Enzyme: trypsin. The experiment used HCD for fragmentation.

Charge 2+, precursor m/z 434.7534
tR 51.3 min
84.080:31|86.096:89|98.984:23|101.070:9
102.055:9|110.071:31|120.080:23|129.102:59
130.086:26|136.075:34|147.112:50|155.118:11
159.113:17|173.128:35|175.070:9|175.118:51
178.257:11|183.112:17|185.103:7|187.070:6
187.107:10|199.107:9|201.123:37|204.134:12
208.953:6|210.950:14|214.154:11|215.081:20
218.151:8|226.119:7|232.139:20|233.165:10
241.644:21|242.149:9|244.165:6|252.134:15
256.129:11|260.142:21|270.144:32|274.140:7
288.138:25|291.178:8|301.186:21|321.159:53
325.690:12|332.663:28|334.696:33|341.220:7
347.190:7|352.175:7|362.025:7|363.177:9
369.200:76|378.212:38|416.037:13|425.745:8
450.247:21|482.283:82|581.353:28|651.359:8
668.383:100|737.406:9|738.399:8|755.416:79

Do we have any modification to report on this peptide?
No, none.

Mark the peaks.
86.10 imm. L/I, 110.07 imm. H, 159.11 int SV-CO, 173.13 a2, 175.07 int SS, 175.12 y1, 183.11 b2-H2O, 187.11 int SV, 201.12 b2, 232.14 y2, 241.64 y4++, 256.13 int SSV-H2O, 270.14 b3-H2O, 274.14 int SSV, 291.18 y5++, 325.69 y6-H2O++, 334.70 y6++, 352.18 y3-NH3, 369.20 y3, 378.21 y7++, 425.75 prec-H2O++, 482.28 y4, 581.35 y5, 651.36 y6-NH3, 668.38 y6, 737.41 y7-H2O, 738.40 y7-NH3, 755.42 y7

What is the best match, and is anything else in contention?
#1 LSSVLHGR (confidence 0.99)

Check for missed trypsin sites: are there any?
None present.

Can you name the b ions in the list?
b2.

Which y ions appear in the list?
y1, y2, y3, y4, y5, y6 and y7.